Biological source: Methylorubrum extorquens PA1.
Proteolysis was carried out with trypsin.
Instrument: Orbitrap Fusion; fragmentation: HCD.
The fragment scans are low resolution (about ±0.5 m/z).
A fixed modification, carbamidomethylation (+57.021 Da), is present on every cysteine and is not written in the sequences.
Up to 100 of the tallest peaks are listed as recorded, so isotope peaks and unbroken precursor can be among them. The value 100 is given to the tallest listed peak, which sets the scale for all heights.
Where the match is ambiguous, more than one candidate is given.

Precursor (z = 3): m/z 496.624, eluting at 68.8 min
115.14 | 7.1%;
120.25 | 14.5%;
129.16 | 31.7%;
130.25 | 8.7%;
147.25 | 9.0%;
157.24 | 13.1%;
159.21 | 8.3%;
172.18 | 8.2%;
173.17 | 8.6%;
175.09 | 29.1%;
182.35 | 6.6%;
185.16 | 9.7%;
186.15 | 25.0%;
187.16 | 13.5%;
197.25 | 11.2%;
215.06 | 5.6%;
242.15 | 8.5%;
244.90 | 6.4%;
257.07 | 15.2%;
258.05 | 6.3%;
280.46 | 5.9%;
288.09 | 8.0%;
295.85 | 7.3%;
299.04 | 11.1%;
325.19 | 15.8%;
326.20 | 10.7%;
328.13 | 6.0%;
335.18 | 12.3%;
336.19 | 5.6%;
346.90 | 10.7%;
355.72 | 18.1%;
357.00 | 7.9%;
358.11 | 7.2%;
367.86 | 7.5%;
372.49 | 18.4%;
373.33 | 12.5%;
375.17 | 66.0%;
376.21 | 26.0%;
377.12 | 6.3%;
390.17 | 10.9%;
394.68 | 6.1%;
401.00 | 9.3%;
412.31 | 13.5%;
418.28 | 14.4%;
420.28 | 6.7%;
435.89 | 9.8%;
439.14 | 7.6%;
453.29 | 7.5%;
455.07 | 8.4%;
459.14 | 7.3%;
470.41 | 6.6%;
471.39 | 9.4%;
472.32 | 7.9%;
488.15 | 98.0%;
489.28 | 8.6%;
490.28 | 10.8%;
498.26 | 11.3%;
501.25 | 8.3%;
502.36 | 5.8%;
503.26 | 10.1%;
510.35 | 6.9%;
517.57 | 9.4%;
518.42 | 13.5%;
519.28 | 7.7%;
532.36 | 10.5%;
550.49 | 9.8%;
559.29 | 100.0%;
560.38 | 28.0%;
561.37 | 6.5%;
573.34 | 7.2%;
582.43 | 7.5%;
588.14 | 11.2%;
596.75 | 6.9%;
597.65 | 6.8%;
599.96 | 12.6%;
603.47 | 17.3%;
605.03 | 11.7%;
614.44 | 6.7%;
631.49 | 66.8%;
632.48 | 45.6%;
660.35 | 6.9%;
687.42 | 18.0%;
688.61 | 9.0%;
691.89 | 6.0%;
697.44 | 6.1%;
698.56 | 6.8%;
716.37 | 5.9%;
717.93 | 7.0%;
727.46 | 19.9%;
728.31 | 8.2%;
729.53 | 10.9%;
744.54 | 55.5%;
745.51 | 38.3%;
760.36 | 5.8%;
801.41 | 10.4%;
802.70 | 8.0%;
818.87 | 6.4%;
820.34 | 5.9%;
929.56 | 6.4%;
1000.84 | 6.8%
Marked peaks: 120.25: immonium F, 175.09: y1, 186.15: b3^2, 242.15: b2, 375.17: y3, 488.15: y4, 489.28: y4 M+1, 501.25: b4-NH3 or b9^2, 518.42: b4, 559.29: y5, 560.38: y5 M+1, 614.44: b5-NH3, 631.49: b5, 687.42: y6, 688.61: y6 M+1, 744.54: b6 or y7, 801.41: b7, 929.56: b8
Matches:
1) KLEFLLGQALAER (99%)
Calculated mass: 1486.8508 Da; Bond coverage: 9 of 12; Measured neutral mass: 1486.850 Da